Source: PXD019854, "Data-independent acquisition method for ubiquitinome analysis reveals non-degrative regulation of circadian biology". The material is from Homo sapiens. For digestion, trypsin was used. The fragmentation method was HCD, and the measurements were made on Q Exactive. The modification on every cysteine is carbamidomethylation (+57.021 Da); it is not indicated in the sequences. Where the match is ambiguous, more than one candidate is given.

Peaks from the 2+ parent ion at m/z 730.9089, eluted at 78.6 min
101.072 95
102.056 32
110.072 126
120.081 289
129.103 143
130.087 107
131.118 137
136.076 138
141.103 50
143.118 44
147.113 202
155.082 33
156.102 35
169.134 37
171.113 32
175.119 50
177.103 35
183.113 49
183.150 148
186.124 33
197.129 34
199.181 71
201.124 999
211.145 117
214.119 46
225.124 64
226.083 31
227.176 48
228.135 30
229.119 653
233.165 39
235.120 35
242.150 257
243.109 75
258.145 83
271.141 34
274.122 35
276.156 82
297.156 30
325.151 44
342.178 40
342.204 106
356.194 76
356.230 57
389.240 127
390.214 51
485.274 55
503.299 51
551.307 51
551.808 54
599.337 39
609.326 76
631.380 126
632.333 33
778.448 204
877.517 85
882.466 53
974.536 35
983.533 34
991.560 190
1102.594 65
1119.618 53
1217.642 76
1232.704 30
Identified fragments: 147.113 = y1 +K, 276.156 = y2 +E, 389.240 = y3 +L, 631.380 = y4 +K(gg), 778.448 = y5 +F, 877.517 = y6 +V, 991.560 = y7 +N, 1119.618 = y8 +Q, 1232.704 = y9 +L, 229.119 = b2 +DI, 342.204 = b3 +L, 129.103 = y1-18, 130.087 = y1-17, 258.145 = y2-18, 974.536 = y7-17, 1102.594 = y8-17, 551.307 = y8-18(2+), 201.124 = a2, 186.124 = internal NV-28, 199.181 = internal IL-28, 214.119 = internal NV, 227.176 = internal IL, 242.150 = internal LQ, 243.109 = internal QN, 342.178 = internal QNV, 356.194 = internal LQN, 356.230 = internal K(gg)L, 390.214 = internal FK(gg), 485.274 = internal K(gg)LE, 503.299 = internal FK(gg)L, 101.072 = Q immonium, 102.056 = E immonium, 120.081 = F immonium, 551.808 = y8-18(2+) 13C
Peptide: DILQNVFK(gg)LEK (confidence 99%)
PTMs: a diglycine remnant of ubiquitin on K8; Molecular formula: C66H109N17O20; Monoisotopic mass: 1459.8035 Da; Mass error: -0.2 ppm; Explained intensity: 73%; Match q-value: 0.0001; Protein match: ATP-dependent DNA helicase Q1 (RECQL, P46063); Protein positions: 81-91